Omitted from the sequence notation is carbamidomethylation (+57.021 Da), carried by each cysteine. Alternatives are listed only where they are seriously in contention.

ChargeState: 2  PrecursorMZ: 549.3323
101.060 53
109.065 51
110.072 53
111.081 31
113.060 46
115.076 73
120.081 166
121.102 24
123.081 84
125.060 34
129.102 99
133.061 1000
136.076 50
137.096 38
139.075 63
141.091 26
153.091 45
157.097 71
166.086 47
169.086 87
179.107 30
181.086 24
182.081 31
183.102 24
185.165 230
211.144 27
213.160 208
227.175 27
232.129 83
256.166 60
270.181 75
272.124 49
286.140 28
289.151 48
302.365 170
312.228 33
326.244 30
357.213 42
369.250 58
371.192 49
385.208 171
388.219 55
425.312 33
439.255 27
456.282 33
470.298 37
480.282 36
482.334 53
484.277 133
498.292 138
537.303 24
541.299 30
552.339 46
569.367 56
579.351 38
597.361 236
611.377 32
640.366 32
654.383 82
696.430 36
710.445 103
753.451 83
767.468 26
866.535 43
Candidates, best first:
1. IVLGDVIVGVN (99%)
Mods: none
Backbone bonds with an ion: 8 of 10
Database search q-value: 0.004
Peptide ends: one end was not made by the enzyme
Matched peaks:
y1	133.061
b6	597.361
a2	185.165
b2	213.160
VLGD internal	385.208
b5	498.292
y5-17	484.277
b7	710.445
VG-28 internal	129.102
y2	232.129
VLG internal	270.181
VG internal	157.097
VGV internal	256.166
VIVG internal	369.250
a6	569.367
y4	388.219
y4-17	371.192
y3-17	272.124
y3	289.151
b9	866.535
b6-18	579.351
a5	470.298
b5-18	480.282
VIV internal	312.228
b3	326.244
LGD internal	286.140

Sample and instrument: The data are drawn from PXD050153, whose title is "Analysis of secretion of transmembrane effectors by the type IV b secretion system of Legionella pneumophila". Sample organism: Legionella pneumophila. enzyme=trypsin. Mass spectrometer Q Exactive, fragmentation HCD.